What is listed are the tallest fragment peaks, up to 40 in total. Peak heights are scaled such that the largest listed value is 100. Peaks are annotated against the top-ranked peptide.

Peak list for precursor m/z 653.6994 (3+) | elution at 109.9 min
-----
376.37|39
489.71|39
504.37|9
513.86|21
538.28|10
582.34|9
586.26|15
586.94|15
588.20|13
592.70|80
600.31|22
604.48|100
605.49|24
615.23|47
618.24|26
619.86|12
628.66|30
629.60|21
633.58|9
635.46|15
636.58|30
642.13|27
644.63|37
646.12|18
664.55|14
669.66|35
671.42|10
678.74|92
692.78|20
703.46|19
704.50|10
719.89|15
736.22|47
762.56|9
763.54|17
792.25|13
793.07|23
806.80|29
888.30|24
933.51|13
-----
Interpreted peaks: y3 = 604.48, b10(2+) = 678.74, y11(3+) = 592.70, b11(2+) = 736.22, y2 = 489.71, y1 = 376.37, b10-H2O(2+) or b6 = 669.66, b9(2+) = 628.66, y10(2+) = 806.80, y11(2+) = 888.30, y3 iso1 = 605.49, b7(2+) = 513.86, y4 = 703.46, y7(2+) = 646.12, y8(2+) = 719.89, y6 = 933.51, y10(3+) = 538.28, y4 iso1 = 704.50, b5-H2O = 504.37
Call: AIYSSFK[TMT6plex]DDVDLK[TMT6plex] (0.99)
Modifications: a TMT 6/10/11-plex tag on K7 and a TMT 6/10/11-plex tag on K13
Calculated mass: 1958.0766 Da
Share of listed intensity explained: 62%
Species: Mus musculus
Precursor neutral mass: 1958.076 Da

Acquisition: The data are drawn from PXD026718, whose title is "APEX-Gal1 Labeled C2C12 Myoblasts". The sample material stems from Mus musculus. Sample details: strain: C2C12; material: myoblast cells; treatment: APEX-galectin-1 proximity labeling; extract: streptavidin enrichment of biotinylated proteins. Digestion was done with trypsin. MS instrument: Orbitrap Fusion | fragmentation: CID. Fragment masses are of low resolution, good to about 0.5 m/z.